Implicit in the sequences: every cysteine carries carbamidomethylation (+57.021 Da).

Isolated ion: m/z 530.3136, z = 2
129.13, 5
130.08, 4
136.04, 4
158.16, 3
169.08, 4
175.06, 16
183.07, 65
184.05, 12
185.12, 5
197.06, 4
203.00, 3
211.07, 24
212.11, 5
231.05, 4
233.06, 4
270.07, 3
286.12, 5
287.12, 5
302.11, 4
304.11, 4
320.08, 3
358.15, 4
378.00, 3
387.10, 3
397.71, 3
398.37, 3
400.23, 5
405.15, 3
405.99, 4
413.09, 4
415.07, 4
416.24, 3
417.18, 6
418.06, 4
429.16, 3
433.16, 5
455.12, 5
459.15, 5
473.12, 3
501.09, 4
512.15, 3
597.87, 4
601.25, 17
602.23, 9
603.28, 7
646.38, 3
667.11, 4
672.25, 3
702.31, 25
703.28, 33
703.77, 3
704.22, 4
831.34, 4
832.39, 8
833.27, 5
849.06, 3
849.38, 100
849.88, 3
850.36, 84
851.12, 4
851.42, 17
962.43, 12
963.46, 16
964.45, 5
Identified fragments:
y1 175.06
y2 304.11
y3 417.18
y5 601.25
y6 702.31
y7 849.38
y8 962.43
b2 211.07
b3 358.15
b4 459.15
y2-H2O 286.12
y2-NH3 287.12
y7-H2O 831.34
y7-NH3 832.39
a2 183.07
y5 M+1 602.23
y7-NH3 M+1 833.27
Candidate peptides: {"PIFTALIER": 0.99}
Modified residues: none
Bonds covered: 7 of 8
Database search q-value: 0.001
Protein: Phosphonate ABC transporter, periplasmic phosphonate-binding protein (Tery_0366, Q119I9)
Residues: 206-214
Order not fixed by the main ion series: A5-L6

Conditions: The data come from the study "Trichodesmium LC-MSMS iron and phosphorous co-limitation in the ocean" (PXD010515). Sample from Trichodesmium erythraeum IMS101. Recorded for this sample: strain: IMS101. Digested with trypsin. Data were collected on Orbitrap Fusion. Fragments were measured at unit resolution, so match them within 0.5 m/z.